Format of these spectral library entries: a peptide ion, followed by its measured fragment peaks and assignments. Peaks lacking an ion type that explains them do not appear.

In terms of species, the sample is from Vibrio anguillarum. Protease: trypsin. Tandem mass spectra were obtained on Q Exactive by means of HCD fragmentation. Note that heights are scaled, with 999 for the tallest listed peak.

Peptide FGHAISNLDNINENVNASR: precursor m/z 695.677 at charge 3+
158.093  110 <y1-NH3+>
175.119  362 <y1+>
195.088  98 <internal GH>
200.139  299 <internal NL-CO>
202.082  223 <internal SN>
209.103  205 <internal HA>
226.083  127 <internal NE-H2O>
228.134  223 <internal NL>
229.118  107 <internal LD>
230.077  191 <internal DN>
244.093  233 <internal NE>
245.124  96 <y2-NH3+>
262.151  205 <y2+>
266.124  114 <internal GHA>
322.188  94 <internal HAI>
333.188  242 <y3+>
342.156  499 <b3+>
358.134  97 <internal NEN>
385.199  113 <a4+>
413.194  518 <b4+>
430.204  152 <y4-NH3+>
447.231  639 <y4+>
478.235  100 <b9++>
498.283  115 <a5+>
526.278  414 <b5+>
546.300  315 <y5+>
613.309  135 <b6+>
660.342  477 <y6+>
709.343  101 <b7-H2O+>
727.352  265 <b7+>
789.385  420 <y7+>
840.437  114 <b8+>
886.403  236 <y8-NH3+>
903.428  999 <y8+>
955.467  150 <b9+>
1016.514  83 <y9+>
1069.507  209 <b10+>
Posterior probability: 0.99